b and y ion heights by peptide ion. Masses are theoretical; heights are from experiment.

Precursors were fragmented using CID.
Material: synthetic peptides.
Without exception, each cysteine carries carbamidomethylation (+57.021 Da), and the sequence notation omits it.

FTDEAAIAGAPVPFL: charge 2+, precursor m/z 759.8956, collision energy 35
279.170 1 y2
376.223 32 y3
493.193 2 b4
564.230 2 b5
572.344 20 y5
635.267 11 b6
643.381 9 y6
700.403 32 y7
748.351 46 b7
771.440 100 y8
819.388 31 b8
876.410 6 b9
884.524 11 y9
947.447 18 b10
955.561 2 y10
1026.598 1 y11
1143.568 29 b12

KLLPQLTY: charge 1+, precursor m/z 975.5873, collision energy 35
355.270 2 b3
396.213 4 y3
452.323 6 b4
524.271 2 y4
580.382 9 b5
621.324 100 y5
693.466 36 b6
734.408 21 y6
794.513 44 b7
847.492 2 y7

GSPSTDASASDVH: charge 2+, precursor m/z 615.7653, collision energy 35
255.145 2 y2
370.172 2 y3
401.172 2 y8^2+
430.193 2 b5
457.204 5 y4
528.241 6 y5
543.739 100 y11^2+
545.220 6 b6
587.255 1 y12^2+
686.310 4 y7
703.289 3 b8
774.326 2 b9
801.337 5 y8
861.358 1 b10
902.385 3 y9
976.385 2 b11
989.417 1 y10
1075.454 4 b12

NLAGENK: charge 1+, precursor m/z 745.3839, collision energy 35
228.134 11 b2
261.156 34 y2
299.171 17 b3
356.193 7 b4
390.198 19 y3
447.220 49 y4
485.235 31 b5
518.257 100 y5
599.278 34 b6
631.341 17 y6

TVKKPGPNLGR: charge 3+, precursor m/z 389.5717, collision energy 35
173.116 32 y3^2+
175.119 1 y1
201.123 8 b2
278.664 2 y5^2+
345.224 2 y3
355.701 17 y7^2+
419.748 23 y8^2+
457.313 1 b4
483.796 100 y9^2+
533.330 4 y10^2+
556.320 1 y5
710.394 21 y7

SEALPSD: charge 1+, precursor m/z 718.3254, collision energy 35
217.082 4 b2
221.077 2 y2
288.119 7 b3
318.130 100 y3
401.203 14 b4
431.214 5 y4
498.256 4 b5
502.251 5 y5
585.288 11 b6

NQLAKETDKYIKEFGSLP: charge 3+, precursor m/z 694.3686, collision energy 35
243.109 3 b2
356.193 2 b3
514.772 1 b9^2+
591.332 2 y10^2+
596.304 3 b10^2+
652.846 10 b11^2+
684.367 1 b6
716.893 4 b12^2+
777.414 2 y7
781.415 3 b13^2+
827.938 1 y14^2+
854.949 4 b14^2+
863.457 7 y15^2+
883.460 3 b15^2+
890.498 2 y8
900.442 6 b8
919.999 10 y16^2+
926.976 16 b16^2+
983.518 67 b17^2+
984.028 100 y17^2+
1028.537 2 b9
1053.562 2 y9
1304.684 1 b11

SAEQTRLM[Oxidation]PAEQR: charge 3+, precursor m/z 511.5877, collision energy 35
159.076 7 b2
288.119 6 b3
300.659 13 y5^2+
303.178 5 y2
337.167 4 b6^2+
374.176 5 y6^2+
393.709 4 b7^2+
416.178 5 b4
430.718 7 y7^2+
432.220 5 y3
467.227 62 b8^2+
503.257 3 y4
551.271 2 b10^2+
559.293 40 y9^2+
600.310 61 y5
615.793 5 b11^2+
623.322 52 y10^2+
673.326 6 b6
679.822 3 b12^2+
687.843 100 y11^2+
723.362 2 y12^2+
747.345 5 y6
786.410 3 b7
860.429 3 y7
933.446 5 b8

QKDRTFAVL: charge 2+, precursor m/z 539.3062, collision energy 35
231.170 12 y2
424.225 6 b7^2+
473.759 100 b8^2+
475.277 3 y8^2+
706.425 9 y6
776.405 3 b6
821.452 12 y7
847.442 12 b7

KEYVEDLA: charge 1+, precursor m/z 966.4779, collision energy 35
421.208 3 b3
520.277 9 b4
649.319 18 b5
709.340 3 y6
764.346 48 b6
877.430 100 b7